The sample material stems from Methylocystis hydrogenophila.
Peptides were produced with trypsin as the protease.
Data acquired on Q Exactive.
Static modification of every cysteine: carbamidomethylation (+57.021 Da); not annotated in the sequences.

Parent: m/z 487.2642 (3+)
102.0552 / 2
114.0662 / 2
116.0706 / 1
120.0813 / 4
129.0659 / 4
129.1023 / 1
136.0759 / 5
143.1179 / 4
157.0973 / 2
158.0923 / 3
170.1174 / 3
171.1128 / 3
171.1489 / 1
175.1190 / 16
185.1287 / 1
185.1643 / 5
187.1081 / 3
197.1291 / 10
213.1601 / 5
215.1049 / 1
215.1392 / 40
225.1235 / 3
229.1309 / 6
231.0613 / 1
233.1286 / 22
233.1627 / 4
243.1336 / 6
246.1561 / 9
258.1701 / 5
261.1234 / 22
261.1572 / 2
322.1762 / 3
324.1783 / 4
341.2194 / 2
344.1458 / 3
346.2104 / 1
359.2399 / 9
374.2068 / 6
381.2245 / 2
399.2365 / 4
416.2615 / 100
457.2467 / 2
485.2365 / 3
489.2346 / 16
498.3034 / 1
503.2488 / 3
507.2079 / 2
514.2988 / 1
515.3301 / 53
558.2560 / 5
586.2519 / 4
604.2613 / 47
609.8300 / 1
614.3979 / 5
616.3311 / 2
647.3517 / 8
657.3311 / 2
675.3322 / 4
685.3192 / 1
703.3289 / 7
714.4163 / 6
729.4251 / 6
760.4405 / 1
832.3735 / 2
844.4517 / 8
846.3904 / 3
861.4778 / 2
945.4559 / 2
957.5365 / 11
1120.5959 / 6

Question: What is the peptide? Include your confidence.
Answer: EIPYIDDVVGIAR, probability 99%

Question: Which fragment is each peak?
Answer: 102.06: a1+, 129.10: int(VG-CO), 136.08: imm. Y, 143.12: int(GI-CO), 157.10: int(VG), 158.09: y1-NH3+, 171.11: int(GI), 175.12: y1+, 185.13: int(IA), 215.14: a2+, 225.12: b2-H2O+, 229.13: y2-NH3+, 231.06: int(DD), 233.13: int(PY-CO), 243.13: b2+, 246.16: y2+, 258.17: y5++, 261.12: int(PY), 322.18: b3-H2O+, 341.22: int(VGIA), 344.15: int(IDD), 359.24: y3+, 374.21: y10+++, 399.24: y4-NH3+, 416.26: y4+, 485.24: b4-H2O+, 489.23: int(PYID), 498.30: y5-NH3+, 503.25: b4+, 507.21: int(YIDD), 515.33: y5+, 604.26: int(PYIDD), 614.40: y6+, 616.33: b5+, 703.33: int(PYIDDV), 729.43: y7+, 844.45: y8+, 846.39: b7+, 945.46: b8+, 957.54: y9+, 1120.60: y10+